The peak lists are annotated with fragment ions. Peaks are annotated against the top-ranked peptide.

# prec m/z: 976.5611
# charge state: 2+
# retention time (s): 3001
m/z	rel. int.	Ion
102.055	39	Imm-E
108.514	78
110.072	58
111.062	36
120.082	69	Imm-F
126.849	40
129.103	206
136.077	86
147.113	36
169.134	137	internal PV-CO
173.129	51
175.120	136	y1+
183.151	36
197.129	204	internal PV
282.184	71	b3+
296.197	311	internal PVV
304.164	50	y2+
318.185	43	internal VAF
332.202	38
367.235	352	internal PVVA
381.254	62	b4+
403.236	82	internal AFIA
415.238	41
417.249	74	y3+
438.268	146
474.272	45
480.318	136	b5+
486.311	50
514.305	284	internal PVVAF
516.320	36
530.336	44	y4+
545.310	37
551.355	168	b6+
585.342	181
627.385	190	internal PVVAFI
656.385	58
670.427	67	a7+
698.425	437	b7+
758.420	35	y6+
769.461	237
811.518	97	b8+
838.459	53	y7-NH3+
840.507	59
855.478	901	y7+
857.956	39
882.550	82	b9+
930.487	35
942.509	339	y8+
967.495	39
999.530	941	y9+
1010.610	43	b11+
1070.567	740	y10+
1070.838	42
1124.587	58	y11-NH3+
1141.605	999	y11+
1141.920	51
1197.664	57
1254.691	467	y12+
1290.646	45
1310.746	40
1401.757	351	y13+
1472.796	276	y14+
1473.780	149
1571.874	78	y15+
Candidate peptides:
* AIPVVAFIAAGSPPMILER, 98%
Modifications: none
Intensity explained: 80%
Peptide ends: one end was not made by the enzyme
Residues whose order the peaks leave open: A1-P3, P14-M15

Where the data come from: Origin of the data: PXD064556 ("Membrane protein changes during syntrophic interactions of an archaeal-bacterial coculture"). Species listed for the study: Nitratidesulfovibrio vulgaris str. Hildenborough and Methanococcus maripaludis S2. Digest: trypsin. Fragment spectra were generated by HCD and measured on Orbitrap Exploris 480.